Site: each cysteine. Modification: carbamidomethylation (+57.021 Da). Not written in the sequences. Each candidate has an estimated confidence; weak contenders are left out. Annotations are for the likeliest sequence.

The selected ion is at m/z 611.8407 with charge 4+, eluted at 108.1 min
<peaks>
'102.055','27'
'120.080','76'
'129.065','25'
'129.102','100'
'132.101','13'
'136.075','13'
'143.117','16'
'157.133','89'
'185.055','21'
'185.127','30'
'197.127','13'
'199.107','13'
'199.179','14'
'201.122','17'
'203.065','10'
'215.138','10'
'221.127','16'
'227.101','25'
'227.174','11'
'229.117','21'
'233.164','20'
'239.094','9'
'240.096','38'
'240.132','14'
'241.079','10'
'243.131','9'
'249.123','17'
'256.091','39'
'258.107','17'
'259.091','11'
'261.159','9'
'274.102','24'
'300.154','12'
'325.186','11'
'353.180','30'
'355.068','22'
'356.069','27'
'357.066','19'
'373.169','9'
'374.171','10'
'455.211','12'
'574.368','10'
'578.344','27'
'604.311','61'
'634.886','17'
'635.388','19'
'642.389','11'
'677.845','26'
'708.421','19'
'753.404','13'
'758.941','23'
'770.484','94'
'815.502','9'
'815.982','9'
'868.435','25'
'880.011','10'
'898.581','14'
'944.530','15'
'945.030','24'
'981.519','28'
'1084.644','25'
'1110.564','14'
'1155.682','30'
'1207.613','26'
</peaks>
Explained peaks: y5 at 574.37, y7 +PV at 770.48, y8 +K at 898.58, y10 +GQ[Deamidated] at 1084.64, y11 +A at 1155.68, y11 2+ at 578.34, y12 2+ +I at 634.89, y13 2+ +F at 708.42, y14 2+ +T at 758.94, y16 2+ +EL at 880.01, y17 2+ +E at 944.53, b2 +AI at 185.13, b3 +D at 300.15, y1-H2O at 129.10, y2-NH3 at 201.12, a2 at 157.13, internal DSA-H2O at 256.09, internal AGQ[Deamidated] at 258.11, internal DSA at 274.10, internal DSAV at 373.17, immonium E at 102.06, immonium F at 120.08, y12 2+ isotope at 635.39, y17 2+ isotope at 945.03
Best hit: AIDSAVEELTFIAGQ[Deamidated]KPVVTRAK
How sure: very likely, 95%
Other possibilities: none close
Modified residues: deamidation on Q15 | Molecular formula: C109H182N28O35 | Monoisotopic mass: 2443.3322 Da | Precursor mass error: +0.6 ppm | Share of listed intensity explained: 52% | Backbone bonds with an ion: 12 of 22 | Protein: Large ribosomal subunit protein uL5 (rplE, P12877) | Order not shown by the fragments: A1-I2, S4-V6, E8-L9, G14-Q15, P17-V18, V19-K23

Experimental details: Organism(s): Bacillus subtilis subsp. subtilis str. 168. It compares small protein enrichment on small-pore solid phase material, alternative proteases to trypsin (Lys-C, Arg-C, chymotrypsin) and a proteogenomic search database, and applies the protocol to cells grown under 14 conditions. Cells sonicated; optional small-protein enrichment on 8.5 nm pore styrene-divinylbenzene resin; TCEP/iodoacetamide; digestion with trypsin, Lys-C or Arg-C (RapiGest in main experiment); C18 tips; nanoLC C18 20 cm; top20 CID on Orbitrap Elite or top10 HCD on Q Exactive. The sample: strain: 168 trp+; material: cells (intracellular proteins); extract: Lys-C digest; method: Q Exactive, HCD. Protein digestion was performed with trypsin. The fragments were produced by HCD.